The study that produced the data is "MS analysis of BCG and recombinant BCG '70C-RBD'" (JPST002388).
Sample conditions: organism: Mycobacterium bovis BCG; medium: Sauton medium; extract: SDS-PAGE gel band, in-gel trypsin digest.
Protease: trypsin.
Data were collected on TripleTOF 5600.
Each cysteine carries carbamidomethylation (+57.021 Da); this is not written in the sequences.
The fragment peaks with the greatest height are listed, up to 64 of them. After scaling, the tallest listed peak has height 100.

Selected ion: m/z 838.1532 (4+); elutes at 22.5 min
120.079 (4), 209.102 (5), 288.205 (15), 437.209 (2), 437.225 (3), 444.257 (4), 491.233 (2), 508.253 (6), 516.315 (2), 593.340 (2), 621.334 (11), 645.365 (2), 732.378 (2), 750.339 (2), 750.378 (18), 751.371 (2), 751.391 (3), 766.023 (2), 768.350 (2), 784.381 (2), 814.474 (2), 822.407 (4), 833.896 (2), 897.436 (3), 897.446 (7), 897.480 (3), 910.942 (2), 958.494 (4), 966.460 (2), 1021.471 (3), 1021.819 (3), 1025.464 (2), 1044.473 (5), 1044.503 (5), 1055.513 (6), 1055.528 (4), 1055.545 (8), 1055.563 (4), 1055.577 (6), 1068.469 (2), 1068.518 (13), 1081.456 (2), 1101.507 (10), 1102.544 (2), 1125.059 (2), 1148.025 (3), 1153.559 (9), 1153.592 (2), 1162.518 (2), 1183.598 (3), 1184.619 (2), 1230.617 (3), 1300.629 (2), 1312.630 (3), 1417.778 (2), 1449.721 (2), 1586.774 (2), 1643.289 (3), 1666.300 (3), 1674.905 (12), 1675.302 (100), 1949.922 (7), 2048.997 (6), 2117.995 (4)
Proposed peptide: HAIDALEFM[Oxidation]GISVEFSHHEGAPGQQEIDLR (prob. 99%)
Modified residues: oxidation on M9; Molecular formula: C146H221N41O48S; Mass error: +0.1 ppm; Matched intensity: 76%
Assignments: 1675.302 is p++, 750.378 is b7, 288.205 is y2, 1068.518 is y19++, 621.334 is b6, 1101.507 is b10, 1153.559 is y21++, 1055.545 is y9, 897.446 is b8, 1949.922 is y17, 508.253 is b5, 2048.997 is y18, 209.102 is b2, 1044.473 is b9, 120.079 is Imm-F, 2117.995 is y19-H2O, 958.494 is y8, 751.391 is b7 isotope, 1148.025 is b21++, 1312.630 is y12, 1021.819 is b28+++ isotope, 1183.598 is y11, 1021.471 is b28+++, 593.340 is a6, 910.942 is y16++, 751.371 is b7 isotope, 516.315 is y4, 1449.721 is y13, 732.378 is b7-H2O, 833.896 is p-NH3++++, 437.209 is b4, 1184.619 is y11 isotope, 1586.774 is y14, 1300.629 is y23++, 1125.059 is y20++, 645.365 is y5, 966.460 is y17-H2O++